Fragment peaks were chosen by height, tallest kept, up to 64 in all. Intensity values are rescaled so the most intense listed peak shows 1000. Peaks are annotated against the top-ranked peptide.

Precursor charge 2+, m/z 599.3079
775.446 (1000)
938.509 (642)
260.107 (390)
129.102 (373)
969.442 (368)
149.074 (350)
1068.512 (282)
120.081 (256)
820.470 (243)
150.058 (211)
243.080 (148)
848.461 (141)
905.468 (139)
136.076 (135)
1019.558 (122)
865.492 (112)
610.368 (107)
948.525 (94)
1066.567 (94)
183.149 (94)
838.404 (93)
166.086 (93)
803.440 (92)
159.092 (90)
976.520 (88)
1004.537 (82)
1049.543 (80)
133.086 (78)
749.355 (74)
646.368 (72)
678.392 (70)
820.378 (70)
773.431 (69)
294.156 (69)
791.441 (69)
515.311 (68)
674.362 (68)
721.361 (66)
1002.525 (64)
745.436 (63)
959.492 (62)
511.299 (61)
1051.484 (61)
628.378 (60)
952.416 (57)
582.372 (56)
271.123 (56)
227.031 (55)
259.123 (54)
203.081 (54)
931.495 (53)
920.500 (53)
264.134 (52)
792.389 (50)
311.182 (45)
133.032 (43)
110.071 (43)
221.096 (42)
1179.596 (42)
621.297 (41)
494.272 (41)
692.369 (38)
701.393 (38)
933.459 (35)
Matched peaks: y1 +F = 166.086 | y6 = 678.392 | y7 +P = 775.446 | y8 +Y = 938.509 | y9 +Q = 1066.567 | b2 +MQ = 260.107 | b7 = 820.378 | b8 +L = 933.459 | y8-H2O = 920.500 | y9-NH3 = 1049.543 | b2-NH3 = 243.080 | a8 = 905.468 | internal PGR = 311.182 | internal PGRSL = 511.299 | internal PGRSLV = 610.368 | imm. F = 120.081 | imm. Y = 136.076
Peptide: MQYPGRSLVF [confident]
Chemical formula: C55H84N14O14S
Error: +0.0 ppm
Explained intensity: 43%
Backbone bonds with an ion: 7 of 9
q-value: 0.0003
Protein match: ATP-dependent RNA helicase DDX24 (DDX24, Q9GZR7)
Protein positions: 584-593
Observed mass: 1196.601 Da

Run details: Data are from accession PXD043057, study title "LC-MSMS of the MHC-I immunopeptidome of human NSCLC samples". Species sampled: Homo sapiens. Recorded for this sample: material: lung tumor tissue; clinical group: non-small cell lung carcinoma; extract: MHC class I immunoprecipitation (W6/32), eluted peptides. These are peptides measured without any protease digest. Instrument used: orbitrap.